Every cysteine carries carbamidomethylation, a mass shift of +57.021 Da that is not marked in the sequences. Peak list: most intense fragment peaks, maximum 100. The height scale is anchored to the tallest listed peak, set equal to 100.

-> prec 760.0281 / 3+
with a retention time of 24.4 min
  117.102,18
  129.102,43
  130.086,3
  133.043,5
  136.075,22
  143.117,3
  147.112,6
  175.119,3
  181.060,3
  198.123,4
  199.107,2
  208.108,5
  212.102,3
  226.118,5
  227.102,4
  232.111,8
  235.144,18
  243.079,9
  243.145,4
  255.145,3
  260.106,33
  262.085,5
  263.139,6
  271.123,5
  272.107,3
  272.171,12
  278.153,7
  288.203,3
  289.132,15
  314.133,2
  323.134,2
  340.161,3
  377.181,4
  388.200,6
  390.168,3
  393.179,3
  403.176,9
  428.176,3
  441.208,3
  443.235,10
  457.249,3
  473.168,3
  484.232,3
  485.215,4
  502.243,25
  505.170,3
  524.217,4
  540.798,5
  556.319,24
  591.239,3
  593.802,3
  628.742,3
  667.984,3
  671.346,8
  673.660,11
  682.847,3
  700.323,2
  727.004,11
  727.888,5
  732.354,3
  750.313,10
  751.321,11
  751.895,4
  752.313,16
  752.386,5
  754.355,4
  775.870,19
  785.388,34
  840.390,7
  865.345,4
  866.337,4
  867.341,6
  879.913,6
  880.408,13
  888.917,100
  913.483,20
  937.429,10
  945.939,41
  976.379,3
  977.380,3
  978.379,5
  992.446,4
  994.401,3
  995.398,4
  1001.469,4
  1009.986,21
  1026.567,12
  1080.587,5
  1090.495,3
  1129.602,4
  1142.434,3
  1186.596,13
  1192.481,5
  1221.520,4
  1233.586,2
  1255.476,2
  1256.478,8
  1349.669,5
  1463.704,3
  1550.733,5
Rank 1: VCKNPESNYCLKNDLGNPR - secure
Chemical formula: C94H152N30O32S2 | Calculated mass: 2277.0630 Da | Share of listed intensity explained: 64% | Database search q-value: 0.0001 | Protein match: All-trans-retinol dehydrogenase [NAD(+)] ADH1B (ADH1B, P00325) | Location: 103-121 | Protein's organism: Homo sapiens | Residues whose order the peaks leave open: G16-N17
Peaks accounted for:
- y_1, 175.119
- y_2, 272.171
- y_4, 443.235
- y_5, 556.319
- y_6, 671.346
- y_7, 785.388
- y_8, 913.483
- y_8^2, 457.249
- y_9, 1026.567
- y_10, 1186.596
- y_10^2, 593.802
- y_11, 1349.669
- y_12, 1463.704
- y_12^2, 732.354
- y_13, 1550.733
- y_13^2, 775.870
- y_14^2, 840.390
- y_15^2, 888.917
- y_16^2, 945.939
- y_17^2, 1009.986
- y_17^3, 673.660
- y_18^3, 727.004
- b_2, 260.106
- b_3, 388.200
- b_4, 502.243
- y_2-NH3, 255.145
- y_15-H2O^2, 879.913
- y_15-NH3^2, 880.408
- y_16-NH3^2, 937.429
- y_17-NH3^2, 1001.469
- b_4-H2O, 484.232
- b_4-NH3, 485.215
- a_2, 232.111
- parent-NH3^3, 754.355
- int. PE-CO, 199.107
- int. NP, 212.102
- int. PE, 227.102
- int. KN, 243.145
- int. CK, 289.132
- int. PES, 314.133
- int. CKN, 403.176
- int. NPES, 428.176
- int. PESNY, 591.239
- Imm-C(cam), 133.043
- Imm-Y, 136.075
Probably co-isolated: YVNM[+15.9949]QDPEMDMK (2+, m/z 758.81): y_1 147.112, b_2 263.139, y_2 278.153, b_3 377.181, y_3 393.179, b_4 524.217, y_6 750.313, y_7 865.345

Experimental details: The biological source of the sample is Homo sapiens. Conditions of this sample: material: right atrium biopsy; clinical group: mitral valve regurgitation; fraction: 9. Protease for the digest: trypsin. MS instrument: Q Exactive | fragmentation: HCD.